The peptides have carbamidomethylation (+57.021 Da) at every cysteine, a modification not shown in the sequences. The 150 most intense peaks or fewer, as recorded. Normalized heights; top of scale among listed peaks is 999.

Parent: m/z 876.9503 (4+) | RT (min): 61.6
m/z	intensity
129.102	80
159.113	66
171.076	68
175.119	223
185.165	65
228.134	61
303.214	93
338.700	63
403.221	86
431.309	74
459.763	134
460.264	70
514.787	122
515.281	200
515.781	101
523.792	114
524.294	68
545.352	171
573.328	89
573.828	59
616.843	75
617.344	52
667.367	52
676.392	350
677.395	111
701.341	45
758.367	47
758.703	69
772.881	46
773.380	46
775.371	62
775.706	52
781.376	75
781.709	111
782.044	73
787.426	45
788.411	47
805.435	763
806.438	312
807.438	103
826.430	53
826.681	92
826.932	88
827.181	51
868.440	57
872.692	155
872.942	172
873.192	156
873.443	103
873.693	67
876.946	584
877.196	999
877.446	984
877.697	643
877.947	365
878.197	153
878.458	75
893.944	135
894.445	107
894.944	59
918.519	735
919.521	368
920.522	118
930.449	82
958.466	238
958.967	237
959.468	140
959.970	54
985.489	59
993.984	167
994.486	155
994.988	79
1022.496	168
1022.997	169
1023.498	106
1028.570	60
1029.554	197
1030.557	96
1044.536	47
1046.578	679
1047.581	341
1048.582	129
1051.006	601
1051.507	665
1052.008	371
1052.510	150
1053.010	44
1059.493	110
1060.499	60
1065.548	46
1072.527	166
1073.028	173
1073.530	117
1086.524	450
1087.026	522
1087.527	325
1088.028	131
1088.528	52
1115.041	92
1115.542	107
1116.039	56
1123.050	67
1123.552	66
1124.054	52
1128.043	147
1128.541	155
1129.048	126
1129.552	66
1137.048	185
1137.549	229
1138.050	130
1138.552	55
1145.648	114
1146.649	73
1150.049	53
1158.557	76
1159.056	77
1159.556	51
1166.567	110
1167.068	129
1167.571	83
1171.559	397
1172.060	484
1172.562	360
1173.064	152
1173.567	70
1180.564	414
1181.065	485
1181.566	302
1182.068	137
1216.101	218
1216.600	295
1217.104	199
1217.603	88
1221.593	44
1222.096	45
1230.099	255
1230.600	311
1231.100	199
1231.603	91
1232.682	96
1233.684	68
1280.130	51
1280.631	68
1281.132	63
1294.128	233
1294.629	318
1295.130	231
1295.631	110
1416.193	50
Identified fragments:
175.119 → y1+ +R
303.214 → y2+ +K
431.309 → y3+ +K
545.352 → y4+ +N
676.392 → y5+ +M
338.700 → y5++
805.435 → y6+ +E
403.221 → y6++
918.519 → y7+ +I
459.763 → y7++
1046.578 → y8+ +Q
523.792 → y8++
1145.648 → y9+ +V
573.328 → y9++
1232.682 → y10+ +S
616.843 → y10++
667.367 → y11++ +T
826.430 → y29++++
930.449 → b8+
1059.493 → b9+ +E
772.881 → b13++
893.944 → b15++ +LE
958.466 → b16++ +E
993.984 → b17++ +A
1022.496 → b18++ +G
1051.006 → b19++ +G
1086.524 → b20++ +A
1137.048 → b21++ +T
758.367 → b21+++
1180.564 → b22++ +S
1230.099 → b23++ +V
1294.128 → b24++ +Q
787.426 → y6-H2O+
788.411 → y6-NH3+
1028.570 → y8-H2O+
1029.554 → y8-NH3+
514.787 → y8-H2O++
515.281 → y8-NH3++
1128.043 → b21-H2O++
1171.559 → b22-H2O++
1221.593 → b23-NH3++
872.692 → p-NH3++++
876.946 → p++++
228.134 → internal VQ
460.264 → y7++ 13C
515.781 → y8-NH3++ 13C
524.294 → y8++ 13C
573.828 → y9++ 13C
617.344 → y10++ 13C
677.395 → y5+ 13C
758.703 → b21+++ 13C
773.380 → b13++ 13C
806.438 → y6+ 13C
807.438 → y6+ 13C2
826.681 → y29++++ 13C
826.932 → y29++++ 13C2
827.181 → y29++++ 13C3
872.942 → p-NH3++++ 13C
873.192 → p-NH3++++ 13C2
873.443 → p-NH3++++ 13C3
877.196 → p++++ 13C
877.446 → p++++ 13C2
877.697 → p++++ 13C3
894.445 → b15++ 13C
894.944 → b15++ 13C2
919.521 → y7+ 13C
920.522 → y7+ 13C2
958.967 → b16++ 13C
959.468 → b16++ 13C2
959.970 → b16++ 13C3
994.486 → b17++ 13C
994.988 → b17++ 13C2
1022.997 → b18++ 13C
1023.498 → b18++ 13C2
1030.557 → y8-NH3+ 13C
1047.581 → y8+ 13C
1048.582 → y8+ 13C2
1051.507 → b19++ 13C
1052.008 → b19++ 13C2
1052.510 → b19++ 13C3
1060.499 → b9+ 13C
1087.026 → b20++ 13C
1087.527 → b20++ 13C2
1088.028 → b20++ 13C3
1128.541 → b21-H2O++ 13C
1129.048 → b21-H2O++ 13C2
1129.552 → b21-H2O++ 13C3
1137.549 → b21++ 13C
1138.050 → b21++ 13C2
1138.552 → b21++ 13C3
1146.649 → y9+ 13C
1172.060 → b22-H2O++ 13C
1172.562 → b22-H2O++ 13C2
1173.064 → b22-H2O++ 13C3
1181.065 → b22++ 13C
1181.566 → b22++ 13C2
1182.068 → b22++ 13C3
1222.096 → b23-NH3++ 13C
1230.600 → b23++ 13C
1231.100 → b23++ 13C2
1231.603 → b23++ 13C3
1233.684 → y10+ 13C
1294.629 → b24++ 13C
1295.130 → b24++ 13C2
1295.631 → b24++ 13C3
Sequences that fit:
#1 SDLSRELEEISERLEEAGGATSVQIEMNKKR (prob. 0.99)
Mods: none; Molecular formula: C144H246N44O55S; Calculated monoisotopic mass: 3503.7526 Da; Precursor error: +5.6 ppm; Explained intensity: 84%; Cleavages seen: 20 of 30

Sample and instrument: The sample under study is from Homo sapiens. Sample details: clinical group: histologically normal; time: fetal; material: heart; extract: basic reversed-phase peptide fractionation; method: basic reversed-phase fractionation, LTQ Orbitrap Elite; fraction: 04. Proteins were proteolysed with trypsin. Fragmentation: HCD.